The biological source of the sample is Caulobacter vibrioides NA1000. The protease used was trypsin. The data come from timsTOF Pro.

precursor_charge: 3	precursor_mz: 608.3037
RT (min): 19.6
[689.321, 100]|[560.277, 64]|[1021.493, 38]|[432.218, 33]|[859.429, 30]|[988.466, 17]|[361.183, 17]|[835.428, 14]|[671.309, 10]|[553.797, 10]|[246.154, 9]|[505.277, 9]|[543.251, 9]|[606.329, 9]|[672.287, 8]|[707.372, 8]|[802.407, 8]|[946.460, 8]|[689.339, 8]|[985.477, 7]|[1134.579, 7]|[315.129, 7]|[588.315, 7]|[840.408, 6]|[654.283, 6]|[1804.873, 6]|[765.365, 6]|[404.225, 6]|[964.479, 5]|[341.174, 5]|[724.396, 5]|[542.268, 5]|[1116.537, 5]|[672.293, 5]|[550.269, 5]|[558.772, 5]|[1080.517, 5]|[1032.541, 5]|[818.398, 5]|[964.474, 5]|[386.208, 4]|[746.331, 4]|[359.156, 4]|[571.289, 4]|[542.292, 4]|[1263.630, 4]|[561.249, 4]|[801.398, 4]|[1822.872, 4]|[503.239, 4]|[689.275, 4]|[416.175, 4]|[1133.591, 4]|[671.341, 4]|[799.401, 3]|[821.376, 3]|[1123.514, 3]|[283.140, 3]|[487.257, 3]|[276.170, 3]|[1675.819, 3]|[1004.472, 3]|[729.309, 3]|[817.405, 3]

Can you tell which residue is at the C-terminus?
R (arginine).

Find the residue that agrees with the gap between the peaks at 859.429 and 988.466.
The two peaks differ by 129.037; this matches glutamate (E), residue mass 129.043.

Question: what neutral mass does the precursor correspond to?
Evaluating 3 × (m/z − 1.00728) gives 1821.889 Da.

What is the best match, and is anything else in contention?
{"FKQTTTQEGIEQADAR": "99%"}

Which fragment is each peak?
ion	m/z
y2	246.15
b2	276.17
QEG internal	315.13
TQE internal	359.16
y3	361.18
b3	404.23
TQEG internal	416.18
y4	432.22
b4	505.28
y5-H2O	542.27
y5-NH3	543.25
y10++	558.77
y5	560.28
b5-H2O	588.32
b5	606.33
y6-H2O	671.31
y6-NH3	672.29
y6	689.32
b6	707.37
y14-H2O++	765.37
y7	802.41
b7-NH3	818.40
b7	835.43
y8	859.43
b8-H2O	946.46
b8	964.47
y9	988.47
b9-NH3	1004.47
b9	1021.49
y10	1116.54
b10	1134.58
b11	1263.63
y15	1675.82

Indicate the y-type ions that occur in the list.
y2, y3, y4, y5, y6, y7, y8, y9, y10 and y15.